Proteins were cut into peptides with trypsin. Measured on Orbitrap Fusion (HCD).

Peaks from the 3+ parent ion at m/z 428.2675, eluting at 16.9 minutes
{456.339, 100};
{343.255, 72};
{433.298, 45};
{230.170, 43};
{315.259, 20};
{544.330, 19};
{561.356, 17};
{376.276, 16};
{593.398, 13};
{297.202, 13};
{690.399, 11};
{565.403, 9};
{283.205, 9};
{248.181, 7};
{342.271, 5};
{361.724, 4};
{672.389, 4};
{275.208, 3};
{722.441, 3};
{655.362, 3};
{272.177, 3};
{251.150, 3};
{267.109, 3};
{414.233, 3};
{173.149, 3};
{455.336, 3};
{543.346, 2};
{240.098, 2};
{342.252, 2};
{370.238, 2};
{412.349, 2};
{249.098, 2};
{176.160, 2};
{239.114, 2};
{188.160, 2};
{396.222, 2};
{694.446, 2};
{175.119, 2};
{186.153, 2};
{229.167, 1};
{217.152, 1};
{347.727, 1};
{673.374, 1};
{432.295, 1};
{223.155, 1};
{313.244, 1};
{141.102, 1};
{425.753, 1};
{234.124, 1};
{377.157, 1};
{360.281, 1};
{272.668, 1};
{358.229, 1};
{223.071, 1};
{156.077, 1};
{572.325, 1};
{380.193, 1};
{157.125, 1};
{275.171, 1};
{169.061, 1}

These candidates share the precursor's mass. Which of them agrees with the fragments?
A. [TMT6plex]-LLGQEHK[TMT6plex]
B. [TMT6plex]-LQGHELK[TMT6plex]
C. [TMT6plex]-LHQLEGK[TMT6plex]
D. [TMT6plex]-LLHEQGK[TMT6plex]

Candidate D. Matches (b and y ions) = 4 for A, 2 for B, 5 for C and 13 for D.

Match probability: 0.99
Matched peaks:
b2	456.339
b1	343.255
y2	433.298
tag ion	230.170
a1	315.259
y3-17	544.330
y3	561.356
y1	376.276
b3	593.398
b3^2	297.202
y4	690.399
a3	565.403
b4^2	361.724
y4-18	672.389
b4	722.441
internal LH	251.150
internal HE	267.109
y5^2	414.233
y3-18	543.346
internal HE-18	249.098
internal HE-28	239.114
a4	694.446
y2^2	217.152
y4-17	673.374
internal LH-28	223.155
b5^2	425.753
y3-17^2	272.668
internal LHE	380.193